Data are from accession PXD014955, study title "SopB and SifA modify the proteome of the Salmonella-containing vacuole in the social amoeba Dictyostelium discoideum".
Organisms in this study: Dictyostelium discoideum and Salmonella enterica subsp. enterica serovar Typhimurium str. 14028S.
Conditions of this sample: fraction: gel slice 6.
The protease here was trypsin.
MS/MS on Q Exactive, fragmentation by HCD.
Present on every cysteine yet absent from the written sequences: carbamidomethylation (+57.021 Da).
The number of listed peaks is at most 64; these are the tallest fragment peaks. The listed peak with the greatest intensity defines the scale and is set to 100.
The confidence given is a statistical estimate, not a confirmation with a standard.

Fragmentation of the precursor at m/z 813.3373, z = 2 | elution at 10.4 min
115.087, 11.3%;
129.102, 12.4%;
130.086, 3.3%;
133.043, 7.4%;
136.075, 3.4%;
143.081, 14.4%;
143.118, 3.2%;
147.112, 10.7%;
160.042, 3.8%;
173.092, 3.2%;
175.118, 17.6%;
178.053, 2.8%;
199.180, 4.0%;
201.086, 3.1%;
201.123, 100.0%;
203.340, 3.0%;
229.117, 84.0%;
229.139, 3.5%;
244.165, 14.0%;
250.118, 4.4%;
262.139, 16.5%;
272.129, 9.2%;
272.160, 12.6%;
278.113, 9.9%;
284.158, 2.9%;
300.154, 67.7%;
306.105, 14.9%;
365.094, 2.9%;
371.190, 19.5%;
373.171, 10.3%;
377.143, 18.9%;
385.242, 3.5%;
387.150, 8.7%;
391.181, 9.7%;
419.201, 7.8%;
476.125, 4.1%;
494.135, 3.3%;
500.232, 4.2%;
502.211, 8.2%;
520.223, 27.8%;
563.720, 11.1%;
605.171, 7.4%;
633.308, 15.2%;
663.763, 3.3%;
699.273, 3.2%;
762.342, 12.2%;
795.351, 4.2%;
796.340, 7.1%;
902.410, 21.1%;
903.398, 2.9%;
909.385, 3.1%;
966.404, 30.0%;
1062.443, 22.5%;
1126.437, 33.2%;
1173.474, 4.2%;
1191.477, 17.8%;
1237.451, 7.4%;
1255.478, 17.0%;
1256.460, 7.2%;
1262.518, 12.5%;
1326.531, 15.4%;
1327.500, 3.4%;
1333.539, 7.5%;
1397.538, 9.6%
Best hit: DIAAECGM[+15.9949]EIEEDK
Confidence: 99%
Alternatives: none
Mods: oxidation on M8
Formula: C64H104N16O29S2
Mass error: +0.2 ppm
Explained intensity: 76%
Observed mass: 1624.660 Da
Explained peaks: 115.087 [internal-AA-CO]; 129.102 [y1-H2O]; 130.086 [y1-NH3]; 133.043 [immonium C(cam)]; 143.081 [internal-AA]; 147.112 [y1]; 173.092 [internal-AE-CO]; 201.086 [internal-AE]; 201.123 [a2]; 229.117 [b2]; 262.139 [y2]; 272.160 [a3]; 300.154 [b3]; 365.094 [internal-CGM[+15.9949]]; 371.190 [b4]; 373.171 [y3-H2O]; 391.181 [y3]; 494.135 [internal-ECGM[+15.9949]]; 500.232 [b5]; 502.211 [y4-H2O]; 520.223 [y4]; 563.720 [y9++]; 633.308 [y5]; 663.763 [y11++]; 699.273 [y12++]; 762.342 [y6]; 902.410 [y8-CH4SO]; 909.385 [y7]; 966.404 [y8]; 1062.443 [y9-CH4SO]; 1126.437 [y9]; 1191.477 [y10-CH4SO]; 1255.478 [y10]; 1262.518 [y11-CH4SO]; 1397.538 [y12]